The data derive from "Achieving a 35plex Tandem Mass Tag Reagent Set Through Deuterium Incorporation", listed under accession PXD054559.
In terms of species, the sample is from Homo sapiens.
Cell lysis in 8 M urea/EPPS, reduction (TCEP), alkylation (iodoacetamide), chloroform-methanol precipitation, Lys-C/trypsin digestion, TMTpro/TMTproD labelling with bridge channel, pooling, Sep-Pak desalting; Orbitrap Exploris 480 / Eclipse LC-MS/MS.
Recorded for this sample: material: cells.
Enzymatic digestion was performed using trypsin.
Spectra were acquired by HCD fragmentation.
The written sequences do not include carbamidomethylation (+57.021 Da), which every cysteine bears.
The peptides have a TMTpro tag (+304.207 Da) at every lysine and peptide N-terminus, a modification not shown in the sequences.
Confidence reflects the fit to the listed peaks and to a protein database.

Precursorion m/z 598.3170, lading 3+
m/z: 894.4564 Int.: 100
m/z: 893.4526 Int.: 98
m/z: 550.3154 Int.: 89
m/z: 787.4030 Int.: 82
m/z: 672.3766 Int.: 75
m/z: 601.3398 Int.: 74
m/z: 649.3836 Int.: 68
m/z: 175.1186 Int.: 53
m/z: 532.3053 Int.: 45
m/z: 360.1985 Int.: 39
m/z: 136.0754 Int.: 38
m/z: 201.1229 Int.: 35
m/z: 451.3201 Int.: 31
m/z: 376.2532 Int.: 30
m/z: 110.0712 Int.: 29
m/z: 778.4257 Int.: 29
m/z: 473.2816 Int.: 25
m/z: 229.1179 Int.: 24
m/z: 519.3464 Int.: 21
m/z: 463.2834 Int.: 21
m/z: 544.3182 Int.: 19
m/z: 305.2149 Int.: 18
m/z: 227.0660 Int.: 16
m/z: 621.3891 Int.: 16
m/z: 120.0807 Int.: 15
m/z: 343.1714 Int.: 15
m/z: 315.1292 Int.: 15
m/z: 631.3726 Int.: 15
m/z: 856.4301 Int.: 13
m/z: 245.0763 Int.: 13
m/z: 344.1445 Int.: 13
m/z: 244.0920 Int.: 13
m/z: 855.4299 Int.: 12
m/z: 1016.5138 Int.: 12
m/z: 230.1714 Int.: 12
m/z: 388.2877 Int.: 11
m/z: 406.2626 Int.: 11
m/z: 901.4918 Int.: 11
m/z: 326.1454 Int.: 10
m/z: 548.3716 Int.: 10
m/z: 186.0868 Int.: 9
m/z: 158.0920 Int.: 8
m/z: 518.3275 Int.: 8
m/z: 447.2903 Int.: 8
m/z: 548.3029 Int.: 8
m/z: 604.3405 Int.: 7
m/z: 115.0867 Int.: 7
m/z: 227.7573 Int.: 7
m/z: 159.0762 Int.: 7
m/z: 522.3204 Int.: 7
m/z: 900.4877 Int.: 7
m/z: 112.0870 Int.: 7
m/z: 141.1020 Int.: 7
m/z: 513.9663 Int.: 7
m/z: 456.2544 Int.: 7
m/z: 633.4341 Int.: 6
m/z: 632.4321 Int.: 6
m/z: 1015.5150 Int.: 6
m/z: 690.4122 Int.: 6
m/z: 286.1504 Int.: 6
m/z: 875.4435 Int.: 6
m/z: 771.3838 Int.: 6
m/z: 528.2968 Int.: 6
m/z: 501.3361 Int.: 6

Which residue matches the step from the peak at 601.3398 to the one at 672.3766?
A residue mass of 71.0371, that of alanine (A), matches the observed gap of 71.0368.

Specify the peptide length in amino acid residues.
The peptide is 15 residues long.

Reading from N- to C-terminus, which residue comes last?
R, arginine.

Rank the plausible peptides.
{"ASSVEDIDAGAIGQR": "99%"}

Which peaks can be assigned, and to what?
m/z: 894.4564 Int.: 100 b6 isotope
m/z: 893.4526 Int.: 98 b6
m/z: 550.3154 Int.: 89 b3
m/z: 787.4030 Int.: 82 y8
m/z: 672.3766 Int.: 75 y7
m/z: 601.3398 Int.: 74 y6
m/z: 649.3836 Int.: 68 b4
m/z: 175.1186 Int.: 53 y1
m/z: 532.3053 Int.: 45 b3-H2O
m/z: 360.1985 Int.: 39 y3
m/z: 136.0754 Int.: 38 ?
m/z: 201.1229 Int.: 35 internal VE-CO
m/z: 451.3201 Int.: 31 ?
m/z: 376.2532 Int.: 30 b1
m/z: 110.0712 Int.: 29 ?
m/z: 778.4257 Int.: 29 b5
m/z: 473.2816 Int.: 25 y4
m/z: 229.1179 Int.: 24 internal VE
m/z: 519.3464 Int.: 21 ?
m/z: 463.2834 Int.: 21 b2
m/z: 544.3182 Int.: 19 y5
m/z: 305.2149 Int.: 18 tag ion
m/z: 227.0660 Int.: 16 internal ED-H2O
m/z: 621.3891 Int.: 16 a4
m/z: 120.0807 Int.: 15 ?
m/z: 343.1714 Int.: 15 y3-NH3
m/z: 315.1292 Int.: 15 internal DAGA
m/z: 631.3726 Int.: 15 b4-H2O
m/z: 856.4301 Int.: 13 ?
m/z: 245.0763 Int.: 13 internal ED
m/z: 344.1445 Int.: 13 internal VED
m/z: 244.0920 Int.: 13 internal DAG
m/z: 855.4299 Int.: 12 ?
m/z: 1016.5138 Int.: 12 ?
m/z: 230.1714 Int.: 12 ?
m/z: 388.2877 Int.: 11 ?
m/z: 406.2626 Int.: 11 ?
m/z: 901.4918 Int.: 11 ?
m/z: 326.1454 Int.: 10 ?
m/z: 548.3716 Int.: 10 ?
m/z: 186.0868 Int.: 9 internal GQ
m/z: 158.0920 Int.: 8 y1-NH3
m/z: 518.3275 Int.: 8 ?
m/z: 447.2903 Int.: 8 ?
m/z: 548.3029 Int.: 8 ?
m/z: 604.3405 Int.: 7 ?
m/z: 115.0867 Int.: 7 ?
m/z: 227.7573 Int.: 7 ?
m/z: 159.0762 Int.: 7 ?
m/z: 522.3204 Int.: 7 a3
m/z: 900.4877 Int.: 7 y9
m/z: 112.0870 Int.: 7 immonium R-NH3
m/z: 141.1020 Int.: 7 ?
m/z: 513.9663 Int.: 7 ?
m/z: 456.2544 Int.: 7 y4-NH3
m/z: 633.4341 Int.: 6 ?
m/z: 632.4321 Int.: 6 ?
m/z: 1015.5150 Int.: 6 y10
m/z: 690.4122 Int.: 6 ?
m/z: 286.1504 Int.: 6 y2-NH3
m/z: 875.4435 Int.: 6 b6-H2O
m/z: 771.3838 Int.: 6 ?
m/z: 528.2968 Int.: 6 ?
m/z: 501.3361 Int.: 6 ?

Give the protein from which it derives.
Drebrin (DBN1, Q16643), residues 118 to 132.

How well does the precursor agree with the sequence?
Taking 598.3169 as the calculated m/z, the error equals +0.2 ppm.